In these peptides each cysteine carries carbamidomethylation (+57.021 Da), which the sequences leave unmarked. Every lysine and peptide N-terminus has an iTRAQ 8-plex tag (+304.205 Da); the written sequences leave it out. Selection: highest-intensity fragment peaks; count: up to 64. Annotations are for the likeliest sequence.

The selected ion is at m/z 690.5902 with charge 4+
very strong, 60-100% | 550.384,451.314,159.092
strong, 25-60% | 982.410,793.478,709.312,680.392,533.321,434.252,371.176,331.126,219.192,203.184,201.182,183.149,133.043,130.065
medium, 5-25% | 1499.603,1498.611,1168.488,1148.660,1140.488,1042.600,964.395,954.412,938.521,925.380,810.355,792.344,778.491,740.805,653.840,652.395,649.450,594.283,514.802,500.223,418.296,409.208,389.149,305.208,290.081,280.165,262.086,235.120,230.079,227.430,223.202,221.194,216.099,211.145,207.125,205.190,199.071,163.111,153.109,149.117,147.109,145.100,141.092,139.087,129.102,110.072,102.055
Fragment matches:
- y1, 451.314
- y2, 550.384
- y3, 649.450
- y4, 778.491
- y5, 938.521
- y7, 1148.660
- b1, 434.252
- b2, 594.283
- b3, 709.312
- b4, 810.355
- b5, 925.380
- b6, 982.410
- b7, 1168.488
- b10, 1498.611
- b4-H2O, 792.344
- b6-H2O, 964.395
- a6, 954.412
- a7, 1140.488
- int. IP-CO, 183.149
- int. IP, 211.145
- int. CE-CO, 262.086
- int. CE, 290.081
- int. TND, 331.126
- int. CEV, 389.149
- Imm-E, 102.055
- Imm-C(cam), 133.043
- Imm-W, 159.092
- cleaved tag, 305.208
- b10 isotope, 1499.603
Best hit: ECDTN(+0.98)GWTNDIPICEVVK
P(correct): 0.99
Elemental formula: C104[13C]14H187N29[15N]2O40S2 | Calculated monoisotopic mass: 2758.3403 Da | Matched intensity: 55% | Bonds covered: 14 of 17 | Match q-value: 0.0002 | Protein's organism: Capra hircus

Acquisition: In terms of species, the sample is from Capra hircus. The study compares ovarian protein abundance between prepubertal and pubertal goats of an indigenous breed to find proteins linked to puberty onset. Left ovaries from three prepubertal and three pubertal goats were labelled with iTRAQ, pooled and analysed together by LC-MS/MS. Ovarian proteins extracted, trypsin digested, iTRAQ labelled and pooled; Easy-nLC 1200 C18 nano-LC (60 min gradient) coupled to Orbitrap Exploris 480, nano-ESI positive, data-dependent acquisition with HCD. Experimental condition: strain: Anhui white goat; material: ovary; itraq mix: prepubertal and pubertal ovaries. Cleavage enzyme: trypsin.